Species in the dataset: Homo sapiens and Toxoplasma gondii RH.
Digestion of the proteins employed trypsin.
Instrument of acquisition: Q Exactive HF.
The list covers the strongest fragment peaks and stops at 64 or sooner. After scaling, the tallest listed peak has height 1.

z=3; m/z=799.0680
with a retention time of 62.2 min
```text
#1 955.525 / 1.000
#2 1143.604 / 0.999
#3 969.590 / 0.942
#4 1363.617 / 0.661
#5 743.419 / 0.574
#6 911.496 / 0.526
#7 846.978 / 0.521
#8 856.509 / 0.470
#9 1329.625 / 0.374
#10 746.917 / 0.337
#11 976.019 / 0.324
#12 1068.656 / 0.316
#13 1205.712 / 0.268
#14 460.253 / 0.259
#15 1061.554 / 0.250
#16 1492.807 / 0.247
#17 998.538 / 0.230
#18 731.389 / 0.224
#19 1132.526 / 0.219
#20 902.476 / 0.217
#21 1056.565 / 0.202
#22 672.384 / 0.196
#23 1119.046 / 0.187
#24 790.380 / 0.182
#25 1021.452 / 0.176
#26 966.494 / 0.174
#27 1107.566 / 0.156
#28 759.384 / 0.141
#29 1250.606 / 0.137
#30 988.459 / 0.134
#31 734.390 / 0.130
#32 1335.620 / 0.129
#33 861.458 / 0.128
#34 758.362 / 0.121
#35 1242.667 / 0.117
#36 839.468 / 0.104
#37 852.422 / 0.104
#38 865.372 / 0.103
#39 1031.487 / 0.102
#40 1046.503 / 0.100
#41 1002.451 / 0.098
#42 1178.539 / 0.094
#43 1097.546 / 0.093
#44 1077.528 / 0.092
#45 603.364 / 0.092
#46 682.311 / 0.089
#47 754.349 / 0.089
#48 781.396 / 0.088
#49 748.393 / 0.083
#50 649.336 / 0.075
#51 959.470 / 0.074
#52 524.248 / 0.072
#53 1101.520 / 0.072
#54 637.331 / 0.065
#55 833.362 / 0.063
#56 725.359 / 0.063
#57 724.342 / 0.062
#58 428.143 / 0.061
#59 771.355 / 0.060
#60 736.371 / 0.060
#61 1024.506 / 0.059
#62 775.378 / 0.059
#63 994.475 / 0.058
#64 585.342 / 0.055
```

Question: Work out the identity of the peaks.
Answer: y6 (585.34), y7 +S (672.38), y8 +A (743.42), y9 +I (856.51), y10 +L (969.59), y11 +V (1068.66), y12 +H (1205.71), y12^2 (603.36), y15 +TAD (1492.81), y15^2 (746.92), y17^2 +TV (846.98), y18^2 +E (911.50), y19^2 +E (976.02), y21^2 +GN (1061.55), y22^2 +D (1119.05), y9-17 (839.47), y18-18^2 (902.48), b5-17 (428.14)

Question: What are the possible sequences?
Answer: SADGNEETVTADHVLIASGGRPAK [99%]

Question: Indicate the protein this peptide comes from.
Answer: Glutathione reductase (BN1205_004990, A0A125YVR9, Toxoplasma gondii), residues 144 to 167.

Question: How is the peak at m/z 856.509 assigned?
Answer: The peak at m/z 856.509 belongs to y9, i.e. the last 9 residues (IASGGRPAK), charge 1+.